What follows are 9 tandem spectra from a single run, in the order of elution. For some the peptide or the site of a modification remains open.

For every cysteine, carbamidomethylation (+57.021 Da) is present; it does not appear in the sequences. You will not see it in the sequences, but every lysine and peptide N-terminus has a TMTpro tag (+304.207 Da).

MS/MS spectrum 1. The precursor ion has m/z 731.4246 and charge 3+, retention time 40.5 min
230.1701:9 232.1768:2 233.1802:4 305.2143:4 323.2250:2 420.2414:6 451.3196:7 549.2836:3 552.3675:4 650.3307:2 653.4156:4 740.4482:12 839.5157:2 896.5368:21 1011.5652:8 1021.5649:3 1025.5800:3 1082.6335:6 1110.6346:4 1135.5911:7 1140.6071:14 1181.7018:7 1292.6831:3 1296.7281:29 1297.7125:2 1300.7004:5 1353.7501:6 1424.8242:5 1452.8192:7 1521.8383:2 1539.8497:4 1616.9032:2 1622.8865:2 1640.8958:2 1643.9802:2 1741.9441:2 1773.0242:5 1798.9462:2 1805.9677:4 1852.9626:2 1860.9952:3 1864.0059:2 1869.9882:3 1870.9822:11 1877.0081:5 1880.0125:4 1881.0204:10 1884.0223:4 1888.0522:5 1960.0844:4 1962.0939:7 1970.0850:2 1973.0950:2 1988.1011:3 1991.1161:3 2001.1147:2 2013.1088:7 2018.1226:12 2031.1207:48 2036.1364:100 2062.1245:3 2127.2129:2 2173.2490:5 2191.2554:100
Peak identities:
451.32: y1
552.37: y2
653.42: y3
740.45: y4
839.52: y5
896.54: y6
1011.57: y7
1110.63: y8
1643.98: y10
1773.02: y11
420.24: b1
549.28: b2
650.33: b3
1082.63: b4
1181.70: b5
1296.73: b6
1353.75: b7
1452.82: b8
1539.85: b9
1640.90: b10
1741.94: b11
1521.84: b9-H2O
1622.89: b10-H2O
1424.82: a8
305.21: cleaved tag
ID: DETKVDGVSTTK
Certainty: secure
Runners-up: none in contention
Calculated mass: 2191.2518 Da | Matched intensity: 27% | From protein: Eukaryotic translation initiation factor 4B (Eif4b, Q5RKG9) | Species: Rattus norvegicus | Precursor neutral mass: 2191.252 Da

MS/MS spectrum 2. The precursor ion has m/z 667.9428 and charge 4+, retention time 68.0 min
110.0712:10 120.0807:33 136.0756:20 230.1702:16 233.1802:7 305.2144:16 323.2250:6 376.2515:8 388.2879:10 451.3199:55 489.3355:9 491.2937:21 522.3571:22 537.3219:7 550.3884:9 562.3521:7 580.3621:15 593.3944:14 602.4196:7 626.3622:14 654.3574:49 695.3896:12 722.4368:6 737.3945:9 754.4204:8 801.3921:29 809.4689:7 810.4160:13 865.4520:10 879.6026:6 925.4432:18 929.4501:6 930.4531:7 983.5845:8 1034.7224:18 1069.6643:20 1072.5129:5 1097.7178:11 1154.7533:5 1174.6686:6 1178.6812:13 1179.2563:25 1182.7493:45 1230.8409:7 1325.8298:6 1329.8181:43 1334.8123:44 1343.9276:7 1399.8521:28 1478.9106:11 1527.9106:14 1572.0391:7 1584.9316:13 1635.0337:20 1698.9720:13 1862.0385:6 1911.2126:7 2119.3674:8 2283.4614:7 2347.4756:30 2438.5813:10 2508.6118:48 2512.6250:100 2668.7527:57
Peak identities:
451.32: y1
550.39: y2
1097.72: y4
1325.83: y6
1635.03: y9
376.25: b1
489.34: b2
602.42: b3
1034.72: b4
1230.84: b6
1343.93: b7
1572.04: b9
2119.37: b11
2668.75: precursor
305.21: cleaved tag
ID: AIIKPVIIDKDVK
Certainty: secure
Runners-up: none in contention
Calculated mass: 2667.7409 Da | Matched intensity: 22% | From protein: Leucine zipper protein 1 (Luzp1, Q9ESV1) | Species: Rattus norvegicus | Precursor neutral mass: 2667.742 Da

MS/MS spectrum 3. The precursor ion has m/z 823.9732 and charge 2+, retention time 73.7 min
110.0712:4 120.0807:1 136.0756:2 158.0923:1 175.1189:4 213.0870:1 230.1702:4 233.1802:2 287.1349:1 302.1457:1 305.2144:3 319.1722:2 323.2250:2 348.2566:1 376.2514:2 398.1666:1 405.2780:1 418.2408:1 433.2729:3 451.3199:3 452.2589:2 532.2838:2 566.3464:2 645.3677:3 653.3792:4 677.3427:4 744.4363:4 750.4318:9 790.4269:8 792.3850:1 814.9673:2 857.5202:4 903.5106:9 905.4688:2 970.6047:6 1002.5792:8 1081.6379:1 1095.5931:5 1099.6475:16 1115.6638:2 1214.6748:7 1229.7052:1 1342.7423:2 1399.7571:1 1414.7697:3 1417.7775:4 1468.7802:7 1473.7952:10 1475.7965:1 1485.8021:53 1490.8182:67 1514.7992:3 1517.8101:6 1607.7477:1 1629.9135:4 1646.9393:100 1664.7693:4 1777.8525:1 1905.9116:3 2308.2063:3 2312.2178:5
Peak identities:
175.12: y1
319.17: y3
418.24: y4
532.28: y5
645.37: y6
744.44: y7
857.52: y8
970.60: y9
1099.65: y10
1214.67: y11
433.27: b1
677.34: b3
790.43: b4
903.51: b5
1002.58: b6
1115.66: b7
1229.71: b8
158.09: y1-NH3
302.15: y3-NH3
1081.64: y10-H2O
405.28: a1
814.97: precursor-H2O 2+
1646.94: precursor
305.21: cleaved tag
ID: QDELIVLNVSGR
Certainty: secure
Runners-up: none in contention
Calculated mass: 1645.9324 Da | Matched intensity: 46% | From protein: A-type voltage-gated potassium channel KCND3 (Kcnd3, Q62897) | Species: Rattus norvegicus | Precursor neutral mass: 1645.932 Da

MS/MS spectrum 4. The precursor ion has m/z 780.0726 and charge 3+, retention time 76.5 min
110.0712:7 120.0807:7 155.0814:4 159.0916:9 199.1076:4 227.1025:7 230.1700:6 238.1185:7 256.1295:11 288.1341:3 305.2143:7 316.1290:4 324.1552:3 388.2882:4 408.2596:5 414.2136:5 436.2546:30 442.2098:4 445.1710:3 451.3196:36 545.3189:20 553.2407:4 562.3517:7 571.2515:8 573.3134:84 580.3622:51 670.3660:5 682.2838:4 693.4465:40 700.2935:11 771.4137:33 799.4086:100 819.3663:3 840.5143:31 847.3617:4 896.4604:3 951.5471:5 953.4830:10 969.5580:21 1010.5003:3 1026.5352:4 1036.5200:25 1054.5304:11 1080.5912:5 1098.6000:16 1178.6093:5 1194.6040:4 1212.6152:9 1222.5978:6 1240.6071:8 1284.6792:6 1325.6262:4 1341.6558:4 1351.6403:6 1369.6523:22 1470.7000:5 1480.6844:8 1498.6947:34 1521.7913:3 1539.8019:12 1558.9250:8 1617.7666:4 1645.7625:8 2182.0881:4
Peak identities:
451.32: y1
580.36: y2
693.45: y3
840.51: y4
969.56: y5
1098.60: y6
1284.68: y7
1539.80: y10
436.25: b1
573.31: b2
670.37: b3
799.41: b4
896.46: b5
953.48: b6
1054.53: b7
1240.61: b8
1369.65: b9
1498.69: b10
1645.76: b11
562.35: y2-H2O
951.55: y5-H2O
1080.59: y6-H2O
1521.79: y10-H2O
1036.52: b7-H2O
1222.60: b8-H2O
1351.64: b9-H2O
1480.68: b10-H2O
408.26: a1
545.32: a2
771.41: a4
1026.54: a7
1212.62: a8
1341.66: a9
1470.70: a10
1617.77: a11
155.08: internal PG
199.11: internal PE-CO
227.10: internal PE
238.12: internal PGT-H2O
256.13: internal PGT
288.13: internal TW
316.13: internal WE
324.16: internal PEP
442.21: internal PGTW
445.17: internal WEE
571.25: internal PGTWE
700.29: internal PGTWEE
110.07: Imm-H
120.08: Imm-F
159.09: Imm-W
305.21: cleaved tag
ID: MHPEPGTWEEFLEK
Certainty: secure
Runners-up: none in contention
Calculated mass: 2337.1960 Da | Matched intensity: 93% | From protein: Sulfotransferase 1 family member D1 (Sult1d1, G3V9R3) | Species: Rattus norvegicus | Precursor neutral mass: 2337.196 Da

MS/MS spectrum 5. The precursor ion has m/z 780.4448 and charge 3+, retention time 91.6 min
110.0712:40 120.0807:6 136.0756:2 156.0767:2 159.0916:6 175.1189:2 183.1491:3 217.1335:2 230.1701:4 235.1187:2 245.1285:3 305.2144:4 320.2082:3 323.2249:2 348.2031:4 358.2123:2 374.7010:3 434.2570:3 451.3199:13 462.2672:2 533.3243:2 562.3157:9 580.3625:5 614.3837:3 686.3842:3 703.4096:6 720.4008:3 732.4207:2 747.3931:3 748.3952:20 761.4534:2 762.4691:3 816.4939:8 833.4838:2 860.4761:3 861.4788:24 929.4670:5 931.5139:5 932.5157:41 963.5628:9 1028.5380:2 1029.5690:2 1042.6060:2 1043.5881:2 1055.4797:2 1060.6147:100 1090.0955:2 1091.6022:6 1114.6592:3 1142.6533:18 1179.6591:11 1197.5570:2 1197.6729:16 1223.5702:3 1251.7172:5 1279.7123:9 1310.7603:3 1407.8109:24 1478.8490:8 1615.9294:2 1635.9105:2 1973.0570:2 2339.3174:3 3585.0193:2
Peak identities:
175.12: y1
462.27: y4
703.41: y6
816.49: y7
963.56: y8
1060.61: y9
1197.67: y10
1310.76: y11
1407.81: y12
1478.85: y13
434.26: b1
562.32: b2
748.40: b3
861.48: b4
932.52: b5
1029.57: b6
1142.65: b7
1279.71: b8
358.21: y3-NH3
686.38: y6-NH3
1042.61: y9-H2O
1043.59: y9-NH3
1179.66: y10-H2O
720.40: a3
833.48: a4
1114.66: a7
1251.72: a8
2339.32: precursor
217.13: internal PF-CO
235.12: internal HP
245.13: internal PF
348.20: internal PLH
110.07: Imm-H
120.08: Imm-F
159.09: Imm-W
305.21: cleaved tag
ID: EQWLAPLHPFLLQSISR
Certainty: secure
Runners-up: none in contention
Calculated mass: 2338.3122 Da | Matched intensity: 82% | From protein: RAS protein activator like 1 (Rasal1, D3ZHY9) | Species: Rattus norvegicus | Precursor neutral mass: 2338.313 Da

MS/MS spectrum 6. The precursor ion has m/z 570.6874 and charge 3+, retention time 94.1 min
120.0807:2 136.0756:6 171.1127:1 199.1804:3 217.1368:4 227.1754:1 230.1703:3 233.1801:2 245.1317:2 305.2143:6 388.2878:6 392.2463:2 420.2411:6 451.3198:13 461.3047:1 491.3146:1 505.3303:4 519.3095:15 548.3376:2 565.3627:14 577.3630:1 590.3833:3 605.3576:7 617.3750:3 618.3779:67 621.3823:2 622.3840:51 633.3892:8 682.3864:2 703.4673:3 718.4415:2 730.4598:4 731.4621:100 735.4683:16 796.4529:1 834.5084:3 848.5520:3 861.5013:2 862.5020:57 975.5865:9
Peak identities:
451.32: y1
565.36: y2
622.38: y3
735.47: y4
848.55: y5
420.24: b1
519.31: b2
618.38: b3
731.46: b4
862.50: b5
975.59: b6
548.34: y2-NH3
605.36: y3-NH3
718.44: y4-NH3
392.25: a1
491.31: a2
590.38: a3
703.47: a4
834.51: a5
171.11: internal LG
199.18: internal LL-CO
217.14: internal IM-CO
227.18: internal LL
245.13: internal IM
305.21: cleaved tag
ID: DVVIMLLGNK
Certainty: uncertain
Runners-up: DVVLMLLGNK - uncertain
Mass alone cannot separate the I and L versions.
Precursor neutral mass: 1709.040 Da

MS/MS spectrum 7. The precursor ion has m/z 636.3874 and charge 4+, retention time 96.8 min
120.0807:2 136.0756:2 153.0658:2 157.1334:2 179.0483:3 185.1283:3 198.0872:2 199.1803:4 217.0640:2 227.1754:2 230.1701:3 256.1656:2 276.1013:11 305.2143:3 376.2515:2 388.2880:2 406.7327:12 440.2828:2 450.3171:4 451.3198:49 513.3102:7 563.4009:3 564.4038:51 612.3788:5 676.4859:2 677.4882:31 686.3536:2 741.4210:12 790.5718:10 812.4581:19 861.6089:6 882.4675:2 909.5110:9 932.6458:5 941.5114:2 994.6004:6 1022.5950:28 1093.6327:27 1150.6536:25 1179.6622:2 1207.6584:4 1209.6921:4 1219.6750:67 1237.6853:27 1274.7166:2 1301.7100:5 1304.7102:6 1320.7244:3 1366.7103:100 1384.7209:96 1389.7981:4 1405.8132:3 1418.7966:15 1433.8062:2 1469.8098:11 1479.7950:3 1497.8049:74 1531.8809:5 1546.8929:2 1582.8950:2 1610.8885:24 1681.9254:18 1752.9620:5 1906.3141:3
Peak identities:
451.32: y1
564.40: y2
677.49: y3
790.57: y4
861.61: y5
932.65: y6
376.25: b1
513.31: b2
612.38: b3
741.42: b4
812.46: b5
406.73: b5 2+
909.51: b6
1022.60: b7
1093.63: b8
1150.65: b9
1237.69: b10
1384.72: b11
1497.80: b12
1610.89: b13
1681.93: b14
1752.96: b15
1219.68: b10-H2O
1320.72: b11-CH4SO
1366.71: b11-H2O
1433.81: b12-CH4SO
1479.80: b12-H2O
1546.89: b13-CH4SO
994.60: a7
1209.69: a10
1469.81: a12
1582.90: a13
157.13: internal IA-CO
185.13: internal IA
199.18: internal IL-CO
227.18: internal IL
256.17: internal LAA
305.21: cleaved tag
ID: AHVEAPIAGSM(+15.99)ILAAILLK
Certainty: secure
Runners-up: none in contention
Calculated mass: 2541.5213 Da | Matched intensity: 89% | Precursor neutral mass: 2541.520 Da

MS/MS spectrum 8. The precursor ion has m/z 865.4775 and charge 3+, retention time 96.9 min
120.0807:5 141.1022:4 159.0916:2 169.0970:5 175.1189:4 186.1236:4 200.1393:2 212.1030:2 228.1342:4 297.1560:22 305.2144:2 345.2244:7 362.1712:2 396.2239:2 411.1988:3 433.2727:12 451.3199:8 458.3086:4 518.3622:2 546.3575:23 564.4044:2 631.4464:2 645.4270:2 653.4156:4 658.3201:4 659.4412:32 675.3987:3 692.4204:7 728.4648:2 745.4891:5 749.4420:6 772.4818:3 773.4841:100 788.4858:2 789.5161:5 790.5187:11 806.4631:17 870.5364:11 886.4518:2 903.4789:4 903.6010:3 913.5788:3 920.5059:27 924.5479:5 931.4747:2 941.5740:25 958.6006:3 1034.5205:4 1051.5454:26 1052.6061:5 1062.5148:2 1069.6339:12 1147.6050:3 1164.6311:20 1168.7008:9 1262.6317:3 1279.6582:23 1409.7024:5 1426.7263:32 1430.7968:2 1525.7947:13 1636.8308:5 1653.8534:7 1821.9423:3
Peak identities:
175.12: y1
345.22: y3
458.31: y4
692.42: y6
749.44: y7
806.46: y8
920.51: y9
1051.55: y10
1164.63: y11
1279.66: y12
1426.73: y13
1525.79: y14
1653.85: y15
1821.94: y17
433.27: b1
546.36: b2
659.44: b3
773.48: b4
870.54: b5
941.57: b6
1069.63: b7
1168.70: b8
1430.80: b10
675.40: y6-NH3
903.48: y9-NH3
1034.52: y10-NH3
1147.61: y11-NH3
1262.63: y12-NH3
1409.70: y13-NH3
1636.83: y15-NH3
924.55: b6-NH3
1052.61: b7-NH3
518.36: a2
631.45: a3
745.49: a4
913.58: a6
141.10: internal PA-CO
169.10: internal PA
200.14: internal LN-CO
212.10: internal NP
228.13: internal LN
297.16: internal PAQ
362.17: internal VFD
396.22: internal LNPA
411.20: internal NPAQ
658.32: internal PAQVFD
120.08: Imm-F
305.21: cleaved tag
ID: QLLNPAQVFDLMNGGPHLGLR
Certainty: secure
Runners-up: none in contention
Calculated mass: 2593.4124 Da | Matched intensity: 90% | Precursor neutral mass: 2593.411 Da

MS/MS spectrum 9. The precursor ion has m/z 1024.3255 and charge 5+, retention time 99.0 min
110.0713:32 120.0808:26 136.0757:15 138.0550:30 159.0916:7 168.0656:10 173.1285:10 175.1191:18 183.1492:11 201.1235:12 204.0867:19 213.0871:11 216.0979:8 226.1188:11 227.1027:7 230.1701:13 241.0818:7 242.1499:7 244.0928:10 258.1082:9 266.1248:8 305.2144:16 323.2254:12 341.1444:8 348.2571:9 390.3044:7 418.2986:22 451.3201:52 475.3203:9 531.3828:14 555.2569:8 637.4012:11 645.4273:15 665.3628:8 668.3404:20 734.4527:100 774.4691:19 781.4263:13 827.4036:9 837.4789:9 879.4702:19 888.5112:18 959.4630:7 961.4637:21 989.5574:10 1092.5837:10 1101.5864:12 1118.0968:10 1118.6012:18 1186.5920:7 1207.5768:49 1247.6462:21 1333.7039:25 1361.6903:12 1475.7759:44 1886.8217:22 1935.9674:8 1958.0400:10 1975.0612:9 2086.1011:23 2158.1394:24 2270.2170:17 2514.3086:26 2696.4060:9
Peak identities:
451.32: y1
637.40: y2
734.45: y3
418.30: b1
531.38: b2
645.43: b3
774.47: b4
888.51: b5
989.56: b6
1118.60: b7
1247.65: b8
1361.69: b9
959.46: y14-NH3 2+
390.30: a1
110.07: Imm-H
120.08: Imm-F
159.09: Imm-W
305.21: cleaved tag
ID: ILNENTEENLFVVHQAIQDLSLQETSAEDTVFQEGHPWK
Certainty: probable
Runners-up: none in contention
Calculated mass: 5116.5915 Da | Matched intensity: 38% | From protein: Ermin (Ermn, Q5RJL0) | Species: Rattus norvegicus | Precursor neutral mass: 5116.591 Da

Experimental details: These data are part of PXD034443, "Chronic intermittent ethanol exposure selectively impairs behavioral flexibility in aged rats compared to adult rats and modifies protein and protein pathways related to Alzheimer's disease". The specimen is from Rattus norvegicus. Protease for the digest: trypsin. Instrument for these spectra: Q Exactive HF.